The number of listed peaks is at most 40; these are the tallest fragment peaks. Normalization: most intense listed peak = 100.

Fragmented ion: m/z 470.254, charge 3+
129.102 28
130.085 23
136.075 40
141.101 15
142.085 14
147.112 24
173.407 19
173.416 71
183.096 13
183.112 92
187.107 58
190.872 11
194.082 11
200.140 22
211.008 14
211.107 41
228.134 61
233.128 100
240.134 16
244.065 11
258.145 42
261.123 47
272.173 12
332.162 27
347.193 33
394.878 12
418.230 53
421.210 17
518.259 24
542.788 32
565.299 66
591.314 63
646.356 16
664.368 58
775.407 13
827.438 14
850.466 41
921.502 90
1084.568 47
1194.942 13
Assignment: LNPYAK[Carboxymethyl]VFAAEK, 0.75
Assigned peaks:
147.11	y1
347.19	y3
418.23	y4
565.30	y5
664.37	y6
850.47	y7
921.50	y8
1084.57	y9
542.79	y9^2
591.31	y10^2
228.13	b2
129.10	y1-18
130.09	y1-17
258.15	y2-18
646.36	y6-18
211.11	b2-17
827.44	b7-17
200.14	a2
233.13	internal PY-28
261.12	internal PY
332.16	internal PYA
421.21	internal YAK[Carboxymethyl]
518.26	internal PYAK[Carboxymethyl]
136.08	imm(Y)

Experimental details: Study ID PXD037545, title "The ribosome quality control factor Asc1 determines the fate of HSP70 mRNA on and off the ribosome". Derived from Saccharomyces cerevisiae. Recorded for this sample: strain: BY4741; material: cell lysate; genotype: Asc1-3xFLAG tagged; treatment: heat shock 42°C; time: 1 h; medium: YPD; extract: anti-FLAG immunoprecipitation. Peptides were produced with trypsin as the protease. Run on Orbitrap Fusion.